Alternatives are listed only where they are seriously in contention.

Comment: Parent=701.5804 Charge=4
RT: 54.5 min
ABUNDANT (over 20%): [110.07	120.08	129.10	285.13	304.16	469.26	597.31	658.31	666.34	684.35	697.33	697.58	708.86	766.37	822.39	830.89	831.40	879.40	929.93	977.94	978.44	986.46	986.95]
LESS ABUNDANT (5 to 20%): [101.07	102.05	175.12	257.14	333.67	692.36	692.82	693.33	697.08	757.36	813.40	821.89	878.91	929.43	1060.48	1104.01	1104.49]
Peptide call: HFLAQSFNTN[-17.0265]EDTAEKLRSPDDER [75%]
Observed mass: 2802.292 Da
Annotation: y(1) +R = 175.12 | y(2) +E = 304.16 | y(12)^2 = 708.86 | y(13)^2 +D = 766.37 | y(14)^2 +E = 830.89 | y(15)^2 +N[-17.0265] = 879.40 | y(16)^2 +T = 929.93 | y(17)^2 +N = 986.95 | y(17)^3 = 658.31 | y(18)^2 +F = 1060.48 | y(19)^2 +S = 1104.01 | b(2) +HF = 285.13 | b(4) +LA = 469.26 | b(5) +Q = 597.31 | b(6) +S = 684.35 | b(7) +F = 831.40 | b(20)^3 = 757.36 | y(14)-18^2 = 821.89 | y(14)-17^2 = 822.39 | y(17)-18^2 = 977.94 | y(17)-17^2 = 978.44 | b(6)-18 = 666.34 | b(6)-18^2 = 333.67 | b(7)-18 = 813.40 | a(2) = 257.14 | precursor-18^4 = 697.08 | precursor-17^4 = 697.33 | immonium Q = 101.07 | immonium E = 102.05 | immonium H = 110.07 | immonium F = 120.08 | precursor-17^4 iso1 = 697.58

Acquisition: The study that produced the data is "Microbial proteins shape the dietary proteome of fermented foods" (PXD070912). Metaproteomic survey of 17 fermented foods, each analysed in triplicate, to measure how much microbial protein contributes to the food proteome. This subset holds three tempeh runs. Recorded for this sample: material: tempeh; extract: SDS lysate, S-Trap tryptic peptides. The digestion used trypsin. Instrument: Orbitrap Exploris 480; fragmentation: HCD.